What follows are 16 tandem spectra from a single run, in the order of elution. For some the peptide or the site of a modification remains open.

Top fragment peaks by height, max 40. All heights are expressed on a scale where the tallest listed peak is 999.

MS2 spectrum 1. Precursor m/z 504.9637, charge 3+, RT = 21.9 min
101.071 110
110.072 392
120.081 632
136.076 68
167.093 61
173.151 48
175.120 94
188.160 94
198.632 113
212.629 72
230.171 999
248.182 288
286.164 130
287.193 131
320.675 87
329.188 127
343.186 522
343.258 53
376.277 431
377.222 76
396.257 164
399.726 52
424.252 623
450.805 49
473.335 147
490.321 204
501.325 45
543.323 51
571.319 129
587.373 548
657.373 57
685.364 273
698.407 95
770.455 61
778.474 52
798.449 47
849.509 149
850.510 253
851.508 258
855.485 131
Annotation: {"y1 +K[TMT6plex]": 376.277, "y2 +N": 490.321, "y3 +P": 587.373, "b1 +[TMT6plex]-G": 287.193, "b2 +H": 424.252, "b2^2": 212.629, "b3 +F": 571.319, "b3^2": 286.164, "b4 +N": 685.364, "b4^2": 343.186, "b5 +I": 798.449, "b5^2": 399.726, "y4-NH3": 698.407, "a2": 396.257, "a3": 543.323, "a4": 657.373, "a5": 770.455, "imm Q": 101.071, "imm H": 110.072, "imm F": 120.081, "tag ion": 230.171}
Top hit: [TMT6plex]-GHFNIQPNK[TMT6plex]
Estimated probability: 99%
Close rivals: n/a
Molecular formula: C63[13C]8H111N17[15N]2O17 | Intensity explained: 72%

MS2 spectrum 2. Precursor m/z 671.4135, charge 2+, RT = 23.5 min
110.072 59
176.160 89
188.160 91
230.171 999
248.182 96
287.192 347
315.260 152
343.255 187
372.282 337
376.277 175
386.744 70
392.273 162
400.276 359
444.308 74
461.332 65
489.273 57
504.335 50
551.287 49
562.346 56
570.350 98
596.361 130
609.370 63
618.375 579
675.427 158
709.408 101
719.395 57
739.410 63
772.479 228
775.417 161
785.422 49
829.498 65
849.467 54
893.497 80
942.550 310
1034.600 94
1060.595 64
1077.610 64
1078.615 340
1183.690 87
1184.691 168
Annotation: {"y1 +K[TMT6plex]": 376.277, "y2 +Q": 504.335, "b2 +[TMT6plex]-VC[Carbamidomethyl]": 489.273, "b4 +LH": 739.410, "imm H": 110.072, "tag ion": 230.171}
Top hit: [TMT6plex]-VC[Carbamidomethyl]LHVQK[TMT6plex]
Estimated probability: 80%
Close rivals: none of these (prob. 20%)

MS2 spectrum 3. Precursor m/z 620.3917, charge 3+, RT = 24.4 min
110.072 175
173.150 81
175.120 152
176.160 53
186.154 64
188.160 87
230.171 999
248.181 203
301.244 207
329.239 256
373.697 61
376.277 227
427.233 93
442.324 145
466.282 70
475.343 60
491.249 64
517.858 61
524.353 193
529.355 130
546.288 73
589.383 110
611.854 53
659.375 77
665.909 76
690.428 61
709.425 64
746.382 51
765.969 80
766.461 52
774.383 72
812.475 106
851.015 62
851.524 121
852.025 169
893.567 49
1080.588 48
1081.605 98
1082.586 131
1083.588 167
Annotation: {"y1 +K[TMT6plex]": 376.277, "y2 +V": 475.343, "y3 +N": 589.383, "y4 +T": 690.428, "y5^2 +K[TMT6plex]": 524.353, "y8^2 +PAD": 665.909, "y9^2 +S": 709.425, "y10^2 +L": 765.969, "b1 +[TMT6plex]-V": 329.239, "b2 +L": 442.324, "b3 +S": 529.355, "b6 +PAD": 812.475, "a1": 301.244, "tag ion": 230.171}
Top hit: [TMT6plex]-VLSPADK[TMT6plex]TNVK[TMT6plex]
Estimated probability: 99%
Close rivals: n/a
Molecular formula: C75[13C]12H150N17[15N]3O23 | Intensity explained: 53%

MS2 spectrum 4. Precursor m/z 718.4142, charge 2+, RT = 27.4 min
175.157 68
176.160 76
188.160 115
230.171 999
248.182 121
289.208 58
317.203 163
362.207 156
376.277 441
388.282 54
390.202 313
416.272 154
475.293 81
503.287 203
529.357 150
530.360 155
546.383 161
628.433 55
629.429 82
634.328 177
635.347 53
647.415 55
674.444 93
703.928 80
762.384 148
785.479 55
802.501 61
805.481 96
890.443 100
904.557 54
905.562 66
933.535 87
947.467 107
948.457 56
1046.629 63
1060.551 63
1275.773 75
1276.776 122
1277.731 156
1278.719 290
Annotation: {"y1 +K[TMT6plex]": 376.277, "y3 +GI": 546.383, "y4 +Q": 674.444, "y5 +Q": 802.501, "y6 +M": 933.535, "y7 +L": 1046.629, "b1 +[TMT6plex]-C[Carbamidomethyl]": 390.202, "b2 +L": 503.287, "b3 +M": 634.328, "b4 +Q": 762.384, "b5 +Q": 890.443, "b6 +G": 947.467, "b7 +I": 1060.551, "y3-NH3": 529.357, "y5-NH3": 785.479, "a1": 362.207, "a2": 475.293, "tag ion": 230.171}
Top hit: [TMT6plex]-C[Carbamidomethyl]LMQQGIK[TMT6plex]
Estimated probability: 99%
Close rivals: n/a
Molecular formula: C56[13C]8H112N14[15N]2O16S2 | Intensity explained: 61%

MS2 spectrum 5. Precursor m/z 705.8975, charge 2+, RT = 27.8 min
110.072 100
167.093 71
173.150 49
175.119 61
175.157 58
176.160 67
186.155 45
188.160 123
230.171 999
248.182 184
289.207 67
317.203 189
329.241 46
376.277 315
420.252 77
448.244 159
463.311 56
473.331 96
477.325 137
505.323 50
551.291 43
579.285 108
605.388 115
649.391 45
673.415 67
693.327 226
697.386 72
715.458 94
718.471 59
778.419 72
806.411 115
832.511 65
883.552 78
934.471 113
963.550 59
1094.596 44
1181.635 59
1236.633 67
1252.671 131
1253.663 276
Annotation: {"y1 +K[TMT6plex]": 376.277, "y2 +T": 477.325, "y3 +Q": 605.388, "y4 +L": 718.471, "y5 +N": 832.511, "y6 +M": 963.550, "y7 +M": 1094.596, "b1 +[TMT6plex]-S": 317.203, "b2 +M": 448.244, "b3 +M": 579.285, "b4 +N": 693.327, "b5 +L": 806.411, "b6 +Q": 934.471, "a1": 289.207, "a2": 420.252, "a3": 551.291, "a5": 778.419, "precursor-NH3^2": 697.386, "tag ion": 230.171}
Top hit: [TMT6plex]-SMMNLQTK[TMT6plex]
Estimated probability: 99%
Close rivals: n/a
Molecular formula: C54[13C]8H109N13[15N]2O17S2 | Intensity explained: 62%

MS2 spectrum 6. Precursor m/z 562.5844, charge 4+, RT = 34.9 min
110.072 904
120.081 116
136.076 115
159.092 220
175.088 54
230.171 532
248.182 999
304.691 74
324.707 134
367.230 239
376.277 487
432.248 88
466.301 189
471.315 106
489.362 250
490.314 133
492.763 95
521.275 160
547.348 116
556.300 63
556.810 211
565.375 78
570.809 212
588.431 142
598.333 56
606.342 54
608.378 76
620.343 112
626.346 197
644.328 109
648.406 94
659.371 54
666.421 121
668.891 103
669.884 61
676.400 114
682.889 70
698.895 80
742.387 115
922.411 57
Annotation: {"y1 +K[TMT6plex]": 376.277, "y2 +L": 489.362, "y3 +V": 588.431, "b1 +[TMT6plex]-H": 367.230, "b2 +V": 466.301, "b3 +V": 565.375, "b4 +T": 666.421, "y7-NH3^2": 556.300, "b4-H2O": 648.406, "b4-H2O^2": 324.707, "imm H": 110.072, "tag ion": 230.171}
Top hit: [TMT6plex]-HVVTLLQVQDC[Carbamidomethyl]HVLK[TMT6plex]
Estimated probability: 99%
Close rivals: n/a
Molecular formula: C95[13C]8H173N25[15N]2O26S | Intensity explained: 45%

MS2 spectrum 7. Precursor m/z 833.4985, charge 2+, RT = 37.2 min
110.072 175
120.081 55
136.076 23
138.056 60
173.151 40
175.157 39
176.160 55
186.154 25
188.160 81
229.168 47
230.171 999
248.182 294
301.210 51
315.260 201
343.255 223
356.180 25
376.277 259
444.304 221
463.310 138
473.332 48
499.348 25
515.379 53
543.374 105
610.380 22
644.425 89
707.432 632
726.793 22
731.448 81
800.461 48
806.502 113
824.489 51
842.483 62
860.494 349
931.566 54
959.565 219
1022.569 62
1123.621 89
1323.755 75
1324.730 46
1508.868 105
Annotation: {"y1 +K[TMT6plex]": 376.277, "y2 +S": 463.310, "y3 +F": 610.380, "y4 +P": 707.432, "y5 +V": 806.502, "y7 +SE": 1022.569, "y8 +T": 1123.621, "y10 +TV": 1323.755, "b1 +[TMT6plex]-I": 343.255, "b2 +T": 444.304, "b3 +V": 543.374, "b4 +T": 644.425, "b5 +S": 731.448, "b6 +E": 860.494, "b7 +V": 959.565, "b6-H2O": 842.483, "a1": 315.260, "a3": 515.379, "a7": 931.566, "precursor-H2O^2": 824.489, "imm F": 120.081, "tag ion": 230.171}
Top hit: [TMT6plex]-ITVTSEVPFSK[TMT6plex]
Estimated probability: 99%
Close rivals: n/a
Molecular formula: C71[13C]8H130N14[15N]2O22 | Intensity explained: 77%

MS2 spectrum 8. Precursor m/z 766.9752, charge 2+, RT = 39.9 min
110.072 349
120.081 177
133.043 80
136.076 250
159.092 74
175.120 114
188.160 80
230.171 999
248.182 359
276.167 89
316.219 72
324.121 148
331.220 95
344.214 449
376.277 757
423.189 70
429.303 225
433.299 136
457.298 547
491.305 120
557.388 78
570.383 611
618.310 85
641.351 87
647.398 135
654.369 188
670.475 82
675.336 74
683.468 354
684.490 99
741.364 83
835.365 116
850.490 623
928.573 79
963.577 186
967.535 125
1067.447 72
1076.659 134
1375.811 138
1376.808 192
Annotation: {"y1 +K[TMT6plex]": 376.277, "y2 +D": 491.305, "y3 +Y": 654.369, "y5 +PV": 850.490, "y6 +L": 963.577, "y7 +I": 1076.659, "b1 +[TMT6plex]-N": 344.214, "b2 +I": 457.298, "b3 +I": 570.383, "b4 +L": 683.468, "a1": 316.219, "a2": 429.303, "imm Y": 136.076, "tag ion": 230.171}
Top hit: [TMT6plex]-NIILPVYDK[TMT6plex]
Estimated probability: 90%
Close rivals: n/a
Molecular formula: C67[13C]8H123N13[15N]2O18 | Intensity explained: 63%

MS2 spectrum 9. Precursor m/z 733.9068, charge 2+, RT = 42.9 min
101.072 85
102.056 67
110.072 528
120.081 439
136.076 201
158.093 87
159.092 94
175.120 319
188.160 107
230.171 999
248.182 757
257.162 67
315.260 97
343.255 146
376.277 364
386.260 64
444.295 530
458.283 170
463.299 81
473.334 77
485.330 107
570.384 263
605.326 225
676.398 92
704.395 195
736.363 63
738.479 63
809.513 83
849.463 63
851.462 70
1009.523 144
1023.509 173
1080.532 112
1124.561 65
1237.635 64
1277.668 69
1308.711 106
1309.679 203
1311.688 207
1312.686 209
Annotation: {"y1 +R": 175.120, "y4 +GLV": 444.295, "b4": 605.326, "b5 +V": 704.395, "b6 +F": 851.462, "b8 +GD": 1023.509, "b9 +G": 1080.532, "y1-NH3": 158.093, "y2-NH3": 257.162, "a5": 676.398, "imm F": 120.081, "tag ion": 230.171}
Top hit: [TMT6plex]-GGFNVFGDGLVR
Estimated probability: 99%
Close rivals: n/a
Molecular formula: C64[13C]4H104N17[15N]O18 | Intensity explained: 42%

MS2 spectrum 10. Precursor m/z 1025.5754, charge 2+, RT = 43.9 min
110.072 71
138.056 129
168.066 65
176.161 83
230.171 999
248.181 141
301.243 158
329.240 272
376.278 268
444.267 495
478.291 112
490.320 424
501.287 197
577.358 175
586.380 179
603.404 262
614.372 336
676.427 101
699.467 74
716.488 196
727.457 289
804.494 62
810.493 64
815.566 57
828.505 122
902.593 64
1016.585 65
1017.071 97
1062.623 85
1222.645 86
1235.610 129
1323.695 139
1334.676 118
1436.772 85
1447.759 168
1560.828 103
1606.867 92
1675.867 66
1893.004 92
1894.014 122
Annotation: {"y1 +K[TMT6plex]": 376.278, "y2 +N": 490.320, "y3 +I": 603.404, "y4 +L": 716.488, "y5 +V": 815.566, "y6 +S": 902.593, "y7 +C[Carbamidomethyl]": 1062.623, "y8 +C[Carbamidomethyl]": 1222.645, "y9 +T": 1323.695, "y10 +L": 1436.772, "y12 +GL": 1606.867, "b1 +[TMT6plex]-V": 329.240, "b2 +D": 444.267, "b3 +G": 501.287, "b4 +L": 614.372, "b5 +L": 727.457, "b6 +T": 828.505, "b9 +C[Carbamidomethyl]C[Carbamidomethyl]S": 1235.610, "b10 +V": 1334.676, "b11 +L": 1447.759, "b12 +I": 1560.828, "y3-NH3": 586.380, "y4-NH3": 699.467, "b6-H2O": 810.493, "a1": 301.243, "precursor-H2O^2": 1016.585, "precursor-NH3^2": 1017.071, "tag ion": 230.171}
Top hit: [TMT6plex]-VDGLLTC[Carbamidomethyl]C[Carbamidomethyl]SVLINK[TMT6plex]
Estimated probability: 99%
Close rivals: n/a
Molecular formula: C83[13C]8H158N20[15N]2O26S2 | Intensity explained: 82%

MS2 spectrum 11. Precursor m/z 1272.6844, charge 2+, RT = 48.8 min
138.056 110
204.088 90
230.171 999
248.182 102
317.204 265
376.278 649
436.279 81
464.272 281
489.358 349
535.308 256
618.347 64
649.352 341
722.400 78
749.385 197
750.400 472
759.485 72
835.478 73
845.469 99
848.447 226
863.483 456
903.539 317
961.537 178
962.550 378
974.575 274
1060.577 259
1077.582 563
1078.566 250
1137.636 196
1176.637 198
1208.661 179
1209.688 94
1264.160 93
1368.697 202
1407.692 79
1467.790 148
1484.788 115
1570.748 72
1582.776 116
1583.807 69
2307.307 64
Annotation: {"y1 +K[TMT6plex]": 376.278, "y2 +L": 489.358, "y5 +GNV": 759.485, "y7 +GS": 903.539, "y8 +A": 974.575, "y9 +Y": 1137.636, "y10 +A": 1208.661, "y11 +C[Carbamidomethyl]": 1368.697, "y12 +V": 1467.790, "b1 +[TMT6plex]-S": 317.204, "b2 +F": 464.272, "b3 +A": 535.308, "b4 +N": 649.352, "b5 +T": 750.400, "b6 +L": 863.483, "b7 +V": 962.550, "b8 +D": 1077.582, "b9 +V": 1176.637, "b11 +C[Carbamidomethyl]A": 1407.692, "b12 +Y": 1570.748, "b6-H2O": 845.469, "a2": 436.279, "a5": 722.400, "precursor-NH3^2": 1264.160, "tag ion": 230.171}
Top hit: [TMT6plex]-SFANTLVDVC[Carbamidomethyl]AYAGSGNVLK[TMT6plex]
Estimated probability: 99%
Close rivals: n/a
Molecular formula: C107[13C]8H184N26[15N]2O34S | Intensity explained: 78%

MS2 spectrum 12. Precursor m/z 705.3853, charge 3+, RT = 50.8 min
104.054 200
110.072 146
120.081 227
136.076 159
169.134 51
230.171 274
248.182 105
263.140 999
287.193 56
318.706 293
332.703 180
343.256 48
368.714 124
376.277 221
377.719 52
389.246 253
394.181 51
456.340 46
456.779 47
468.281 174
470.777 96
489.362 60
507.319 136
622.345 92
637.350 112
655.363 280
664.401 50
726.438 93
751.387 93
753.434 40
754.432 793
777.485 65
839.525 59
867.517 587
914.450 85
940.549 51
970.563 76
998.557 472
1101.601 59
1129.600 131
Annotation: {"y1 +K[TMT6plex]": 376.277, "y2 +M": 507.319, "y3 +D": 622.345, "y4 +E": 751.387, "y5 +Y": 914.450, "b2 +[TMT6plex]-TH": 468.281, "b4 +PV": 664.401, "b4^2": 332.703, "b5 +L": 777.485, "b5^2": 389.246, "b6 +Y": 940.549, "b6^2": 470.777, "imm M": 104.054, "imm H": 110.072, "imm F": 120.081, "imm Y": 136.076, "tag ion": 230.171}
Top hit: [TMT6plex]-THPVLYLFYEDMK[TMT6plex]
Estimated probability: 99%
Close rivals: n/a
Molecular formula: C95[13C]8H154N18[15N]2O25S | Intensity explained: 35%

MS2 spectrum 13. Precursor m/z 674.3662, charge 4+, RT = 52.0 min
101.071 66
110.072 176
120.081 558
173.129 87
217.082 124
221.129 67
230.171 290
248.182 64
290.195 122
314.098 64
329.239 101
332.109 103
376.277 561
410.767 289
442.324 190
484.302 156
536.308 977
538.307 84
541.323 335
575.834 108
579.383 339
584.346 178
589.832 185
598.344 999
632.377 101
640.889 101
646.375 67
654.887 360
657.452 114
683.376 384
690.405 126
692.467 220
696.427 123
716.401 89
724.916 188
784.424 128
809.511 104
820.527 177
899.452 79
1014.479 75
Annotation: {"y1 +K[TMT6plex]": 376.277, "y2 +C[Carbamidomethyl]": 536.308, "y3 +F": 683.376, "y4 +T": 784.424, "y5 +D": 899.452, "y6 +D": 1014.479, "b1 +[TMT6plex]-V": 329.239, "b2 +I": 442.324, "b3 +H": 579.383, "b3^2": 290.195, "b4 +L": 692.467, "b5 +Q": 820.527, "b5^2": 410.767, "b6^2 +F": 484.302, "b7^2 +N": 541.323, "b8^2 +N": 598.344, "b9^2 +I": 654.887, "b10^2 +A": 690.405, "b8-NH3^2": 589.832, "b9-NH3^2": 646.375, "b11-H2O^2": 724.916, "int. TD": 217.082, "int. TDD-H2O": 314.098, "int. TDD": 332.109, "imm Q": 101.071, "imm H": 110.072, "imm F": 120.081, "tag ion": 230.171}
Top hit: [TMT6plex]-VIHLQFNNIASITDDTFC[Carbamidomethyl]K[TMT6plex]
Estimated probability: 99%
Close rivals: n/a
Molecular formula: C115[13C]8H194N28[15N]2O35S | Intensity explained: 86%

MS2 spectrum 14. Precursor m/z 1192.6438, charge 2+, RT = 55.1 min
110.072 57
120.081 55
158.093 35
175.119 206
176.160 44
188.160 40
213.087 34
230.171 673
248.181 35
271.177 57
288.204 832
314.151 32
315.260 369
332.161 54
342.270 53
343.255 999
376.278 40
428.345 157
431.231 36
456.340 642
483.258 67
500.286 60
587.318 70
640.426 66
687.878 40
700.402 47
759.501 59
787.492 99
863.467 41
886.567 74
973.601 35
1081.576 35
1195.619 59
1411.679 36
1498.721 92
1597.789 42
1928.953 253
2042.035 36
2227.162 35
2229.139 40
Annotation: {"y1 +R": 175.119, "y2 +I": 288.204, "y4 +PD": 500.286, "y5 +S": 587.318, "y6 +L": 700.402, "y7 +Y": 863.467, "y9 +AF": 1081.576, "y10 +N": 1195.619, "y12 +SE": 1411.679, "y13 +S": 1498.721, "y14 +V": 1597.789, "y17 +PSF": 1928.953, "y18 +L": 2042.035, "b1 +[TMT6plex]-L": 343.255, "b2 +L": 456.340, "b4 +PS": 640.426, "b5 +F": 787.492, "b6 +V": 886.567, "b7 +S": 973.601, "y1-NH3": 158.093, "y2-NH3": 271.177, "y4-NH3": 483.258, "a1": 315.260, "a2": 428.345, "a5": 759.501, "int. PD": 213.087, "int. PSF-H2O": 314.151, "int. PSF": 332.161, "int. PSFV": 431.231, "imm F": 120.081, "tag ion": 230.171}
Top hit: [TMT6plex]-LLPSFVSSENAFYLSPDIR
Estimated probability: 99%
Close rivals: n/a
Molecular formula: C108[13C]4H171N24[15N]O32 | Intensity explained: 93%

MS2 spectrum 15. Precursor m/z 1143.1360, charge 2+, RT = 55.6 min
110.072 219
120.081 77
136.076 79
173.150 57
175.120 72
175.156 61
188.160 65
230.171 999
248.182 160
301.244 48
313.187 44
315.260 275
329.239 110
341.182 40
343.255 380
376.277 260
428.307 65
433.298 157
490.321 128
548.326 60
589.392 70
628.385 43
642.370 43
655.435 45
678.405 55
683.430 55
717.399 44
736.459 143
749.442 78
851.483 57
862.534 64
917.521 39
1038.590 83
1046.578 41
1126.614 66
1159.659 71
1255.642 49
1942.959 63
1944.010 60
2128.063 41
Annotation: {"y1 +K[TMT6plex]": 376.277, "y2 +N": 490.321, "y3 +V": 589.392, "y4 +F": 736.459, "y5 +D": 851.483, "y7 +FQ": 1126.614, "y8 +E": 1255.642, "b1 +[TMT6plex]-L": 343.255, "b5": 683.430, "b7 +FS": 917.521, "b9 +LE": 1159.659, "a1": 315.260, "a5": 655.435, "int. PSGV": 341.182, "imm F": 120.081, "tag ion": 230.171}
Top hit: [TMT6plex]-LPSGVFSLEFQDFVNK[TMT6plex]
Estimated probability: 99%
Close rivals: n/a
Molecular formula: C102[13C]8H167N21[15N]2O29 | Intensity explained: 60%

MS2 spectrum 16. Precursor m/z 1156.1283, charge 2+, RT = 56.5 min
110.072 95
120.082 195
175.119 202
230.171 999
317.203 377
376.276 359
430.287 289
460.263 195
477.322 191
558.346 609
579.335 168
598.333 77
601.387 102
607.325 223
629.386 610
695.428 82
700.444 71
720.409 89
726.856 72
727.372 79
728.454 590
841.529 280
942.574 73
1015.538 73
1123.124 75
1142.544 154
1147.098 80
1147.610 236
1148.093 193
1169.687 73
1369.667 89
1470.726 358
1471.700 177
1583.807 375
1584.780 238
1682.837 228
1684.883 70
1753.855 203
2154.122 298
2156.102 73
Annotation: {"y1 +R": 175.119, "y4 +YLF": 598.333, "y5 +E": 727.372, "y9": 1142.544, "y11 +NL": 1369.667, "y12 +T": 1470.726, "y13 +I": 1583.807, "b1 +[TMT6plex]-S": 317.203, "b2 +L": 430.287, "b3 +Q": 558.346, "b4 +A": 629.386, "b5 +V": 728.454, "b6 +I": 841.529, "b7 +T": 942.574, "b9 +NL": 1169.687, "y12-H2O^2": 726.856, "a4": 601.387, "precursor-NH3^2": 1147.610, "imm F": 120.082, "tag ion": 230.171}
Top hit: [TMT6plex]-SLQAVITNLTQGEEYLFR
Estimated probability: 99%
Close rivals: n/a
Molecular formula: C101[13C]4H168N25[15N]O32 | Intensity explained: 65%

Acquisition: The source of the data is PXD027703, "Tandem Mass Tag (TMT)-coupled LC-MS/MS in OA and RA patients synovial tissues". The origin of the sample is Homo sapiens. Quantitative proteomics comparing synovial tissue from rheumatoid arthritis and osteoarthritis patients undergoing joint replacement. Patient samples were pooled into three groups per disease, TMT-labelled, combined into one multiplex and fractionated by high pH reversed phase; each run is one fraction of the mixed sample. Synovial tissue lysed in SDT buffer (SDS, Tris, DTT), trypsin digestion, TMT labelling, high pH reversed-phase fractionation into fractions, LC-MS/MS on Q Exactive. Sample details: run type: fraction series; material: synovial tissue; mixed groups: rheumatoid arthritis pools and osteoarthritis pools; extract: high pH reversed-phase peptide fraction. The protein sample was treated with trypsin for digestion. Which instrument and fragmentation? Q Exactive and HCD.